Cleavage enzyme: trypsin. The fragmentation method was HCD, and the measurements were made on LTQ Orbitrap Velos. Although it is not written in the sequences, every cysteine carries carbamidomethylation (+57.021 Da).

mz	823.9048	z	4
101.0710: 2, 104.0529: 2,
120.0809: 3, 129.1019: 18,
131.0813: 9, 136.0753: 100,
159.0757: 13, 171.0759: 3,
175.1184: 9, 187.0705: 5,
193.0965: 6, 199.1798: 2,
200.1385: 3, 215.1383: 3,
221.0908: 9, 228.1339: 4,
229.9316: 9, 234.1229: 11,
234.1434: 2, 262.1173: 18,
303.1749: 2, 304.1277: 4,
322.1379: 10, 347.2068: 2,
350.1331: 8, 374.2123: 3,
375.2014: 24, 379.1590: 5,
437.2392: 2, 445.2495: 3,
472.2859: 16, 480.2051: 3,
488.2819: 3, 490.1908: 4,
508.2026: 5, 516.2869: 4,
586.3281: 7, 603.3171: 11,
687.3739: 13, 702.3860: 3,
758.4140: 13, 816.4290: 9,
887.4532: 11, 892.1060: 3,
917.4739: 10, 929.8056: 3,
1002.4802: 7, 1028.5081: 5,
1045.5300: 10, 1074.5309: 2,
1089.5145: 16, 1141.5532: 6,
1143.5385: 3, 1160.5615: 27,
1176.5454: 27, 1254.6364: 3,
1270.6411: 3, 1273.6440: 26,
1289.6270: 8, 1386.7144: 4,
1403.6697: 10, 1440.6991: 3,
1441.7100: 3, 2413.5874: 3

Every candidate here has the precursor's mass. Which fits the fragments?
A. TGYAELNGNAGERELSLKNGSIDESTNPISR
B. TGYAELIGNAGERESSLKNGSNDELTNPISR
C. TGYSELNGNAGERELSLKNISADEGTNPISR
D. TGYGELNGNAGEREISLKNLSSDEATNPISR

The answer is D, TGYGELNGNAGEREISLKNLSSDEATNPISR. How many b and y ions does each candidate match? 7 for A, 8 for B, 7 for C and 15 for D.

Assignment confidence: secure, 99%
Matched peaks: 131.0813 is a2+, 136.0753 is Y immonium, 159.0757 is b2+, 175.1184 is y1+, 187.0705 is internal GE, 193.0965 is internal GY-CO, 221.0908 is internal GY, 228.1339 is y4-NH3++, 304.1277 is b3-H2O+, 322.1379 is b3+, 350.1331 is internal YGE, 379.1590 is b4+, 472.2859 is y4+, 480.2051 is a5+, 490.1908 is b5-H2O+, 508.2026 is b5+, 586.3281 is y5+, 687.3739 is y6+, 758.4140 is y7+, 887.4532 is y8+, 1002.4802 is y9+, 1089.5145 is y10+, 1176.5454 is y11+, 1270.6411 is y24-H2O++, 1289.6270 is y12+, 1403.6697 is y13+
Further peaks fit a co-eluting peptide: NFILDQTNVSAAAQR (2+), giving 262.1173 is b2+, 303.1749 is y2+, 374.2123 is y3+, 375.2014 is b3+, 445.2495 is y4+, 488.2819 is b4+, 516.2869 is y5+, 603.3171 is y6+, 702.3860 is y7+, 816.4290 is y8+, 917.4739 is y9+, 1045.5300 is b9+, 1160.5615 is y11+, 1273.6440 is y12+